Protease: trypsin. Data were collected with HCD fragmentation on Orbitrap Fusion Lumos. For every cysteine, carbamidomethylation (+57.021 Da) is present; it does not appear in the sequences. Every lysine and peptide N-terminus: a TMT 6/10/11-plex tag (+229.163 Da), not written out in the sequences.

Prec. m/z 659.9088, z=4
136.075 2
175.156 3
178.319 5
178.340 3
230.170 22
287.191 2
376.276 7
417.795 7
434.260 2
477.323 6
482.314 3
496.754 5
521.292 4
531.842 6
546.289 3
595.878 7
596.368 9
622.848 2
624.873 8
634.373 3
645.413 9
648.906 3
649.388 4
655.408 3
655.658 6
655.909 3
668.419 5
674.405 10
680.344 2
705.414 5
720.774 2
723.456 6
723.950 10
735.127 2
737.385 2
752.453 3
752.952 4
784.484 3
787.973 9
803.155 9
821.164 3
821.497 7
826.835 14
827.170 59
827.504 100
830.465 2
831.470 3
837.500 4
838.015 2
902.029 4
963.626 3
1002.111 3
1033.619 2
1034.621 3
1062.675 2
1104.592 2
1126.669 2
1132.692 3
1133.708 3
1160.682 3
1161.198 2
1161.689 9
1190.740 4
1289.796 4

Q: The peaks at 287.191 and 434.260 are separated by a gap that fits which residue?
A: The peaks are 147.069 apart, matching phenylalanine (F) with residue mass 147.068.

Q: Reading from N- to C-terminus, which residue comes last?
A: It is lysine (K).

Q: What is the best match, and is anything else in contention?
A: GFSIAKEGVVGAVEKTK, 99%

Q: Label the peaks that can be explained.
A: intact tag (230.170) | b1 (287.191) | y1 (376.276) | y3 2+ (417.795) | b2 (434.260) | y2 (477.323) | y4 2+ (482.314) | b3 (521.292) | b6 2+ (531.842) | y7 2+ (595.878) | b7 2+ (596.368) | b8 2+ (624.873) | b4 (634.373) | y8 2+ (645.413) | prec-H2O 4+ (655.408) | prec-NH3 4+ (655.658) | prec-NH3 4+ isotope (655.909) | y13 3+ (668.419) | b9 2+ (674.405) | b5 (705.414) | b15 3+ (720.774) | y10 2+ (723.456) | b10 2+ (723.950) | y15 3+ (735.127) | b11 2+ (752.453) | b11 2+ isotope (752.952) | b12 2+ (787.973) | b13 2+ (837.500) | b14 2+ (902.029) | y4 (963.626) | y13 2+ (1002.111) | b6 (1062.675) | y6 (1133.708) | y7 (1190.740) | y8 (1289.796)

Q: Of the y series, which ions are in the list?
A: y1, y2, y3, y4, y6, y7, y8, y10, y13 and y15.